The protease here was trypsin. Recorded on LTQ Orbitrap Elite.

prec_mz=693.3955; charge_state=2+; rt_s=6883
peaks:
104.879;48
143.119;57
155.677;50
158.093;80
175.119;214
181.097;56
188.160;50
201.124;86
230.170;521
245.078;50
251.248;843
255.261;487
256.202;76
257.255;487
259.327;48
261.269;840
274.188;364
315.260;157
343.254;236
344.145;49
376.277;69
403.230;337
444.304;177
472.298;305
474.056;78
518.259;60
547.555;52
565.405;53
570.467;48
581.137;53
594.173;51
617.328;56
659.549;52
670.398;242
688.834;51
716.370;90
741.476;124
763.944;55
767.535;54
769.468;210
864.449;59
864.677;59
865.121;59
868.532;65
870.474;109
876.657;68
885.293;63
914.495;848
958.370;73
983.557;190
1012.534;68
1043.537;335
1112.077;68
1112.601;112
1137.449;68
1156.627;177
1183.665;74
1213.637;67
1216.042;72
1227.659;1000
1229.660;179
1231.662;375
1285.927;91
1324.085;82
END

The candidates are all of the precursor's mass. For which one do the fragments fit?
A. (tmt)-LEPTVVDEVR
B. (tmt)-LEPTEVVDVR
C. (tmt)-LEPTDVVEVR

Best fit: A

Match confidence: 0.99
Fragment ions: 158.093 y1-NH3 | 175.119 y1 | 230.170 cleaved tag | 274.188 y2 | 315.260 a1 | 343.254 b1 | 344.145 internal-VDE | 403.230 y3 | 444.304 a2 | 472.298 b2 | 518.259 y4 | 617.328 y5 | 670.398 b4 | 741.476 a5 | 769.468 b5 | 868.532 b6 | 914.495 y8 | 983.557 b7 | 1043.537 y9 | 1112.601 b8